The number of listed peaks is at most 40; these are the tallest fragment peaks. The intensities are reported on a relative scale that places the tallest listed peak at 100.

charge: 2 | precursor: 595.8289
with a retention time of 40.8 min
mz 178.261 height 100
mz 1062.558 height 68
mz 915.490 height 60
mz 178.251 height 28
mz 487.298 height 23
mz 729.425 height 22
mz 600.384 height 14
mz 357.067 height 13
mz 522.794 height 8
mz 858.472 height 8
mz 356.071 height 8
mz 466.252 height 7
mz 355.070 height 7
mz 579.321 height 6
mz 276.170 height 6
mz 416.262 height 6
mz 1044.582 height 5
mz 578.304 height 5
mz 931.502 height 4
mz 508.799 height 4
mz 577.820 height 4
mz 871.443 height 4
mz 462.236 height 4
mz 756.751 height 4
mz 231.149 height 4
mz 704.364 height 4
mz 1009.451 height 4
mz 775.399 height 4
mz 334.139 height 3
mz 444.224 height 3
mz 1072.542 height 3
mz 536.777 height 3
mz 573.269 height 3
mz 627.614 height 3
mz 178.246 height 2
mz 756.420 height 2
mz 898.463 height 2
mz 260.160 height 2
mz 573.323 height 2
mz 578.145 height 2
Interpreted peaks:
260.160,y2 +LQ
416.262,y3 +R
487.298,y4 +A
600.384,y5 +I
729.425,y6 +E
858.472,y7 +E
915.490,y8 +G
1062.558,y9 +F
276.170,b2 +KF
462.236,b4 +GE
704.364,b6 +EI
775.399,b7 +A
931.502,b8 +R
466.252,b8²⁺
1044.582,b9 +L
522.794,b9²⁺
898.463,y8-NH3
444.224,b4-H2O
573.269,b5-H2O
334.139,internal FGE
Putative peptide: KFGEEIARLQ
Match confidence: 99%
Monoisotopic mass: 1189.6455 Da | Backbone bonds with an ion: 9 of 9 | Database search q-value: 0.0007 | Protein's organism: Homo sapiens | Precursor neutral mass: 1189.643 Da

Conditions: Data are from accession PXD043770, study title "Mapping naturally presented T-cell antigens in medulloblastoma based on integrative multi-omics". The sample material stems from Homo sapiens. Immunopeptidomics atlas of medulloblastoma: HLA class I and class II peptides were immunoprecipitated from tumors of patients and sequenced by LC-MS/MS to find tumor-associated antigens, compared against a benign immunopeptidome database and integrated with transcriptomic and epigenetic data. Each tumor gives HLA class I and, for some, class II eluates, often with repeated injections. The sample: material: brain tumor tissue; clinical group: medulloblastoma; extract: HLA class I immunoprecipitation (W6/32). The experiment did not involve protease digestion of the sample. Note that the data were acquired on Orbitrap Fusion Lumos with CID fragmentation.